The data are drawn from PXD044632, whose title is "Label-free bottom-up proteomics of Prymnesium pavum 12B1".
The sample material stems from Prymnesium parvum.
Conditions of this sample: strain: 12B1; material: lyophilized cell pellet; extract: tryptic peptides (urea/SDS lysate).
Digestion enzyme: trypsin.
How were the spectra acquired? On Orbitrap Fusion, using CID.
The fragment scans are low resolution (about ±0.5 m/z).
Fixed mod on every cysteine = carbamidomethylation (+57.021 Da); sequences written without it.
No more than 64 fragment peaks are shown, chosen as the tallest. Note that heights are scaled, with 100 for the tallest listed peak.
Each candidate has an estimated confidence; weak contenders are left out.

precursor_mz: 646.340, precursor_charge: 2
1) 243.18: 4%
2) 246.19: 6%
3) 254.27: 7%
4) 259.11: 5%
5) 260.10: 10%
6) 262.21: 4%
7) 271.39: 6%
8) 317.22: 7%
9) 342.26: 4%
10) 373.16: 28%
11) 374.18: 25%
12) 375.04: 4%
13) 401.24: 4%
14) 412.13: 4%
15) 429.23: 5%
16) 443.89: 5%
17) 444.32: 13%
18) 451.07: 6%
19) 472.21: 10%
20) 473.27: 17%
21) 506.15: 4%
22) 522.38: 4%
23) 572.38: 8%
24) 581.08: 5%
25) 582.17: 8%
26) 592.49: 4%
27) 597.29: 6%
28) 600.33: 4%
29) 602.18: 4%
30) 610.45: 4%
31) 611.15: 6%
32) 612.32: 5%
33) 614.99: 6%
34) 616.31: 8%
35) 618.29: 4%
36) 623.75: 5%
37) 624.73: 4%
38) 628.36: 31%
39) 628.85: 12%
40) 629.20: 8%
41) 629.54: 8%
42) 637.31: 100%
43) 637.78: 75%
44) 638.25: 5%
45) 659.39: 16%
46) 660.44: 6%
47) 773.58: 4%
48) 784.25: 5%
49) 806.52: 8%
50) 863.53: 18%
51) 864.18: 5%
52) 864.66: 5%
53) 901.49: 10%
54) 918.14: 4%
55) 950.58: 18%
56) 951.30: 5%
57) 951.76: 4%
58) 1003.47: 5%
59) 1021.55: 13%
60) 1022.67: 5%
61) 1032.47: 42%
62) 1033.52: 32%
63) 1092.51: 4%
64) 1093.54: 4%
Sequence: QAAASGFSVVGAAR - 0.99
Elemental formula: C55H90N18O18
Monoisotopic mass: 1290.6680 Da
Intensity explained: 39%
Cleavages seen: 10 of 13
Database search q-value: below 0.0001
Protein: Uncharacterized protein (AB1Y20_006028, A0AB34J3F0)
Protein positions: 44-57
Organism: Prymnesium parvum
Annotated peaks: y2 (246.19), y3 (317.22), y5 (473.27), y6 (572.38), y7 (659.39), y8 (806.52), y9 (863.53), y10 (950.58), y11 (1021.55), y12 (1092.51), b4 (342.26), b5 (429.23), y11-H2O (1003.47), b3-NH3 (254.27), b5-NH3 (412.13), b7-NH3 (616.31), b10-NH3 (901.49), a3 (243.18), a5 (401.24), p-H2O^2 (637.31), y7 13C (660.44), y11 13C (1022.67)